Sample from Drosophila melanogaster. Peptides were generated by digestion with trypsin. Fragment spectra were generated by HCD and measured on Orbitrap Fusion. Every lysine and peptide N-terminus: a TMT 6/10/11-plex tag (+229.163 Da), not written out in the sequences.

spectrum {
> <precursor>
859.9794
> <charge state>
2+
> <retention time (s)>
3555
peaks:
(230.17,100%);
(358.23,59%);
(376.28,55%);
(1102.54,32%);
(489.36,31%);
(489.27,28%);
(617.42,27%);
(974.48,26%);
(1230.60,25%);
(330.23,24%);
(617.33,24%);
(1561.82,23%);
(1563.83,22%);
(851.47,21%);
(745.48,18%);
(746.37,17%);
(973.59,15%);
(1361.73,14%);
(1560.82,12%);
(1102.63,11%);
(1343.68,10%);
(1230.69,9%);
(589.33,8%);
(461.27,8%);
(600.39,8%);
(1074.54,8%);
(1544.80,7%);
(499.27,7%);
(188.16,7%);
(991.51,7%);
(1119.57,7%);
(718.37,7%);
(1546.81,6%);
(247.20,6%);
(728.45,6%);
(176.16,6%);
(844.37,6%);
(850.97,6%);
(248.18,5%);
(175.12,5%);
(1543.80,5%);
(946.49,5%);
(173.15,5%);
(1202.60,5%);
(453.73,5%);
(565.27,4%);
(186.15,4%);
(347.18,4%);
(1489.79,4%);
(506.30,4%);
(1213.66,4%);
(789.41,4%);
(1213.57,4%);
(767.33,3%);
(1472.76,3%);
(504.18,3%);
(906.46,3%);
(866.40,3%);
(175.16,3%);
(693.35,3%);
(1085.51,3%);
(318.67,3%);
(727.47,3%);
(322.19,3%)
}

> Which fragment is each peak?
intact tag 230.17, b1 358.23, y1 376.28, b7 1102.54, y2 489.36, b2 489.27, y3 617.42, b6 974.48, b8 1230.60, a1 330.23, b3 617.33, precursor-NH3 2+ 851.47, y4 745.48, b4 746.37, y6 973.59, y9 1361.73, y7 1102.63, b9 1343.68, y8 1230.69, a3 589.33, a2 461.27, y3-NH3 600.39, a7 1074.54, a4 718.37, y4-NH3 728.45, b5-NH3 844.37, precursor-H2O 2+ 850.97, a6 946.49, a8 1202.60, y8-NH3 1213.66, b8-NH3 1213.57, int MQED 504.18, b7-NH3 1085.51, y4-H2O 727.47

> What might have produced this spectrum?
QMQEDLQQLK
Reliability: 0.99
Runners-up: none in contention

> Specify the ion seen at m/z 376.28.
The signal at m/z 376.28 is annotated y1: the last residue (K), charge 1+.

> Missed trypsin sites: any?
None present.

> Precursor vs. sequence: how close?
Computed m/z 859.9792, giving +0.2 ppm error.